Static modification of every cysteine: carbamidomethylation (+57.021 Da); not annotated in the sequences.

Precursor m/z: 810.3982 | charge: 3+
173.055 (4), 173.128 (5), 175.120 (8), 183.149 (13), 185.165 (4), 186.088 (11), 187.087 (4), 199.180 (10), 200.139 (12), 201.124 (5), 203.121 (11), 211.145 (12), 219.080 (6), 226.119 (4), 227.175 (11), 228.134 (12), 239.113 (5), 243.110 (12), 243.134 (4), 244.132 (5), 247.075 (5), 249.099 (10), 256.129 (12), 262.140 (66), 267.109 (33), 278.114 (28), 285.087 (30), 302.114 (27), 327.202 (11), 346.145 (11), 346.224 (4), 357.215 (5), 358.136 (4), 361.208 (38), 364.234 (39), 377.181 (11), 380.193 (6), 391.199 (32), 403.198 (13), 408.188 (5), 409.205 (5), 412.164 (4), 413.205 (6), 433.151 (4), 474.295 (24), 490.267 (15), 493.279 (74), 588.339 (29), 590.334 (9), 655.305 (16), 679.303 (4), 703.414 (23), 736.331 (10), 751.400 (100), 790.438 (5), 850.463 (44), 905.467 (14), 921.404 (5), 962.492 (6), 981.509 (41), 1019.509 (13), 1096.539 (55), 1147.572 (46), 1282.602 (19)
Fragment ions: 751.400 y6, 493.279 b4, 262.140 y2, 1096.539 y9, 1147.572 b11, 850.463 y7, 981.509 y8, 364.234 b3, 361.208 y3, 267.109 HE internal, 391.199 YNL internal, 588.339 y5, 278.114 YN internal, 302.114 WD internal, 474.295 y4, 703.414 b6, 1282.602 y10, 490.267 VYNL internal, 905.467 b8, 183.149 PL-CO internal, 1019.509 b10, 228.134 NL internal, 243.110 GGQ internal, 211.145 PL internal, 200.139 NL-CO internal, 186.088 GQ internal, 227.175 b2, 377.181 VYN internal, 327.202 NLV internal, 346.145 DMV internal, 199.180 a2, 249.099 HE-H2O internal, 590.334 b5, 380.193 LHE internal, 413.205 PLSD internal, 219.080 DM-CO internal, 962.492 b9, 201.124 LS internal, 239.113 HE-CO internal, 790.438 b7, 247.075 DM internal, 173.128 LS-CO internal, 244.132 y2-H2O, 433.151 WDM internal, 358.136 DGGQ internal, 173.055 DG internal, 346.224 b3-H2O
Suggested sequence: LLHEPLSDGGQWDMVYNLVDK
Posterior probability: 99%
Modifications: none
Elemental formula: C109H165N27O34S
Theoretical neutral mass: 2428.1733 Da
Backbone bonds with an ion: 18 of 20
Source protein: Cysteine proteinase 1, mitochondrial (SMACR_01602, A0A8S9A574)
Taxon: Sordaria macrospora
Observed mass: 2428.173 Da
Residues whose order the peaks leave open: D20-K21

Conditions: The sample comes from Sordaria macrospora. Experimental condition: material: mycelium, biotin affinity-enriched proteins; medium: Biomalt maize medium. enzyme=trypsin. Spectra from Q Exactive HF. Note that fragments of known charge are reported as if singly charged.